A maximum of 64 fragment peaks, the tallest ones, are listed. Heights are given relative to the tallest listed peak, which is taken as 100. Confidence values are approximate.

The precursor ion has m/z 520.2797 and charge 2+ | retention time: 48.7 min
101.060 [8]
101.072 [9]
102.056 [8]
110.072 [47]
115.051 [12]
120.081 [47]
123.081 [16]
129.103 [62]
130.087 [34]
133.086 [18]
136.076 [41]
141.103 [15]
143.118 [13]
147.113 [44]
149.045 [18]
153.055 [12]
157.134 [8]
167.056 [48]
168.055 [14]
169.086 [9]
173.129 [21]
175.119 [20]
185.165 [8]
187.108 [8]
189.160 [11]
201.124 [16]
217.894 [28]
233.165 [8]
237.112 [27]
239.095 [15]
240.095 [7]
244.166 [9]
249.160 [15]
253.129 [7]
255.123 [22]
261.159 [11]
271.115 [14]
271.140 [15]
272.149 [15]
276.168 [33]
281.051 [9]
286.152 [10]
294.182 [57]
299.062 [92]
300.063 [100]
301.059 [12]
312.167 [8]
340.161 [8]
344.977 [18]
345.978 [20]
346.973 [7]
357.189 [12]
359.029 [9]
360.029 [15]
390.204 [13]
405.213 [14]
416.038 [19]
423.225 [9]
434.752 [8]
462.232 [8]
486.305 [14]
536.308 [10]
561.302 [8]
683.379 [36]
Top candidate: NK(gg)FLEFK
Est. probability: 90%
Modifications: a diglycine remnant of ubiquitin on K2 | Elemental formula: C49H74N12O13 | Backbone bonds with an ion: 5 of 6 | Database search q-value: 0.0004 | From protein: Sterile alpha motif domain-containing protein 9 (SAMD9, Q5K651) | Protein positions: 670-676 | Taxon: Homo sapiens | Precursor neutral mass: 1038.545 Da | Residues the ladder does not order: N1-K2
Fragment annotation: imm. E (102.06); imm. F (120.08); y1-H2O (129.10); y1-NH3 (130.09); y1 (147.11); y2 (294.18); b2-NH3 (340.16); b2 (357.19); internal FLE (390.20); y3-H2O (405.21); y3 (423.23); y4 (536.31); y5 (683.38)

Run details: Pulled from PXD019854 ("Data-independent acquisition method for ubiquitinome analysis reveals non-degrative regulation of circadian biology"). In terms of species, the sample is from Homo sapiens. Sample conditions: strain: U2OS; material: cells; treatment: MG132 (proteasome inhibitor); dose: 10 µM; time: 4 h; medium: DMEM with 10% fetal bovine serum; extract: diGly (K-ε-GG) antibody enrichment; fraction: pool P1. Proteins were proteolysed with trypsin. Fragmentation: HCD; instrument: Q Exactive.